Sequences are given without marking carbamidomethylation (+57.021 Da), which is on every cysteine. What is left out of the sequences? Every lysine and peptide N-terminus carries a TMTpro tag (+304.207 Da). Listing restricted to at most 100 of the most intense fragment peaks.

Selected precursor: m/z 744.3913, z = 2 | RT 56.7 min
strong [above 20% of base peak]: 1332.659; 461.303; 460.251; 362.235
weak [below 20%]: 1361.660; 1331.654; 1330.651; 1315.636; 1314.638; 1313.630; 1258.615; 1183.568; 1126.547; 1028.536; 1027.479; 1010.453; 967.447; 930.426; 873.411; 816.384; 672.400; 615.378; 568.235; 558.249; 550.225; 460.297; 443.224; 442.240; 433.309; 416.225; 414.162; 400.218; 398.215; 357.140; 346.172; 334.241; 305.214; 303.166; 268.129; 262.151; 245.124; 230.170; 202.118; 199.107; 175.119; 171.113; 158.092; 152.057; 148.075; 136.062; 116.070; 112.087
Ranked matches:
1. GVPGGPSGDPTSR (very high, 99%)
PTMs: only the fixed ones
Monoisotopic mass: 1486.7701 Da
Share of listed intensity explained: 69%
Cleavages seen: 8 of 12
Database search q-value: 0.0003
Protein: A disintegrin and metalloproteinase with thrombospondin motifs 15 (ADAMTS15, Q8TE58)
Order not fixed by the main ion series: P6-D9, P10-T11
Identified fragments: 112.087 = Imm-R-NH3; 158.092 = y1-NH3; 171.113 = int. PT-CO; 175.119 = y1; 199.107 = int. PT; 245.124 = y2-NH3; 262.151 = y2; 305.214 = cleaved tag; 334.241 = a1; 346.172 = y3-NH3; 357.140 = int. PSGD; 362.235 = b1; 433.309 = a2; 442.240 = y4-H2O; 443.224 = y4-NH3; 460.251 = y4; 461.303 = b2; 558.249 = y5-NH3; 615.378 = b4; 672.400 = b5; 816.384 = y8; 873.411 = y9; 930.426 = y10; 1010.453 = y11-NH3; 1027.479 = y11; 1028.536 = b9; 1126.547 = y12

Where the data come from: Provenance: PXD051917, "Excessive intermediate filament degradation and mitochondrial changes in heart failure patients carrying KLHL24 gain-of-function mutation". Organism: Homo sapiens. Protease for the digest: trypsin. Spectra were acquired by HCD fragmentation; the instrument was Orbitrap Exploris 480.